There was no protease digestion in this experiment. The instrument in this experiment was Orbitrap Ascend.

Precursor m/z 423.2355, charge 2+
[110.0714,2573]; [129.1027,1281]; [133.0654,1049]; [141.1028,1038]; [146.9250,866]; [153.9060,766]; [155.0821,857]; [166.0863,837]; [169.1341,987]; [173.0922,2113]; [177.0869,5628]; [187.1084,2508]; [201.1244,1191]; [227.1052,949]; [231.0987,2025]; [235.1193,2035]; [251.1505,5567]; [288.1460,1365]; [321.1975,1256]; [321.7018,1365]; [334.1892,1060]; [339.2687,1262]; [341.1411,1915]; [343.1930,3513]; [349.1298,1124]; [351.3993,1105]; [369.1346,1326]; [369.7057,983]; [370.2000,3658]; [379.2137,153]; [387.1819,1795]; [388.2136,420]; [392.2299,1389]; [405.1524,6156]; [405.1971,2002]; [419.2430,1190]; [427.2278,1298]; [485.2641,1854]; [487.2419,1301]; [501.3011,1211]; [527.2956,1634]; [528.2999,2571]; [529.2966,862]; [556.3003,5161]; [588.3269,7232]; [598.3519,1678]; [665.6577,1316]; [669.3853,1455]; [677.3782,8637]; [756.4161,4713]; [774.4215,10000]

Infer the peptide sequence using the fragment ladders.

The precursor at m/z 423.2355 with charge 2+ has a neutral mass of 844.456 Da.

The y ions, taken from the C-terminus, build up from water plus a proton (19.018):
y2 177.0869: +158.0691 = a gap consistent with A + S, or G + T
y4 427.2278: +250.1409 = a gap consistent with H + L/I
y6 677.3782: +250.1504 = a gap consistent with H + L/I
y7 774.4215: +97.0433 = P
From the last y ion to the intact peptide (MH+): 71.04 = A

The b series is read from the N-terminus and starts from a proton (1.007):
b ion 419.2430: +418.2357 = residues left unassigned
b ion 556.3003: +137.0573 = H
b ion 669.3853: +113.0850 = L/I
b ion 756.4161: +87.0308 = S
Final b -> MH+ less water: 71.04 = A

Combined: AP[gap 250.1504]HLSA. These steps give only the mass of each gap. Read L as L or I.

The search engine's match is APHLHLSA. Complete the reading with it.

HL weighs 250.143, for the gap of 250.1504.
Total: 844.456 Da calculated, 844.456 Da from the precursor.

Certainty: high
Interpreted peaks: 177.09 -> y2, 427.23 -> y4, 677.38 -> y6, 774.42 -> y7, 419.24 -> b4, 556.30 -> b5, 669.39 -> b6, 756.42 -> b7, 288.15 -> b3-H2O, 369.71 -> b7-H2O++, 141.10 -> a2, 485.26 -> internal PHLH, 110.07 -> imm. H